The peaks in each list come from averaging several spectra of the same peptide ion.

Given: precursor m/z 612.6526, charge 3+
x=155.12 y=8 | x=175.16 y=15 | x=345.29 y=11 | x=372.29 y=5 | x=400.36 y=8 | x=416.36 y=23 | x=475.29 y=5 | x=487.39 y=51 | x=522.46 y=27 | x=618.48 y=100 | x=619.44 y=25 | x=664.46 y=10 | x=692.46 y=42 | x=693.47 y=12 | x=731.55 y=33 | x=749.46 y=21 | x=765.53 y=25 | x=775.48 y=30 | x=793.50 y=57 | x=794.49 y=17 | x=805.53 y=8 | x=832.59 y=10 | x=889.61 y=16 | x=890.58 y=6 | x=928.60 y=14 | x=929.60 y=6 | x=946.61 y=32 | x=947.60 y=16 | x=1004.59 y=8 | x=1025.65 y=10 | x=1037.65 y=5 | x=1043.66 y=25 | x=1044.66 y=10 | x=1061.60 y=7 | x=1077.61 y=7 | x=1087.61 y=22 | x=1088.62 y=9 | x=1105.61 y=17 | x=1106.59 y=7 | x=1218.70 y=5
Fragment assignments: 175.16 [y1], 345.29 [y3], 416.36 [y4], 487.39 [y5], 618.48 [y6], 731.55 [y7], 832.59 [y8], 889.61 [y9], 946.61 [y10], 1043.66 [y11], 522.46 [y11 2+], 400.36 [b4], 692.46 [b6], 793.50 [b7], 890.58 [b8], 1004.59 [b10], 1105.61 [b11], 1218.70 [b12], 928.60 [y10-H2O], 1025.65 [y11-H2O], 775.48 [b7-H2O], 1087.61 [b11-H2O], 372.29 [a4], 664.46 [a6], 765.53 [a7], 1077.61 [a11], 619.44 [y6 iso1], 693.47 [b6 iso1], 794.49 [b7 iso1], 1044.66 [y11 iso1], 1088.62 [b11-H2O iso1], 1106.59 [b11 iso1]
Possible sequences:
1) SRGVYETPGGTIMAAAVR: almost certain
Chemical formula: C78H130N24O25S
Theoretical neutral mass: 1834.9360 Da
Explained intensity: 90%
Bonds covered: 12 of 17

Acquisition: Organism(s): Zea mays. Fragmentation technique: HCD. Fragment tolerance: 0.5 m/z.